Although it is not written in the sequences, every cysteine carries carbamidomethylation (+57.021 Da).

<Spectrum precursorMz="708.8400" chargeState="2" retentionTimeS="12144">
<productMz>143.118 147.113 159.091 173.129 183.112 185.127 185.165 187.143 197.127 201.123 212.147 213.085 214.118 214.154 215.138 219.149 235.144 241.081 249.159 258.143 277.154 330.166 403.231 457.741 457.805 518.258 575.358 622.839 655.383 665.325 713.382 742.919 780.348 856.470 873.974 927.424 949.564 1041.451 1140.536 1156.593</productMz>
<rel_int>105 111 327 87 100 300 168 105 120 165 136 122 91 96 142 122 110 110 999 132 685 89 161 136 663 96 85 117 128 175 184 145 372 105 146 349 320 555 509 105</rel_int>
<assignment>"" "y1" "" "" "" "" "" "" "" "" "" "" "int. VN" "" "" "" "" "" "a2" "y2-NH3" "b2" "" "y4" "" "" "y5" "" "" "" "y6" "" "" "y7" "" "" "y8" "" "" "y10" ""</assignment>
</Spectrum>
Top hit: LYVNFDFDGAQK (prob. 99%)
Theoretical neutral mass: 1415.6721 Da | Matched intensity: 42% | Cleavages seen: 7 of 11 | Protein: Eukaryotic translation initiation factor 3 subunit E (EIF3E, P60228) | Taxon: Homo sapiens | Neutral mass: 1415.665 Da | Order not shown by the fragments: L1-Y2, V3-N4, G9-Q11

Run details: The analysed material came from Homo sapiens. Experimental condition: strain: U2OS; material: whole cell lysate; method: SILAC (light vs heavy arginine), Q Exactive Top10 DDA. Fragmentation | HCD.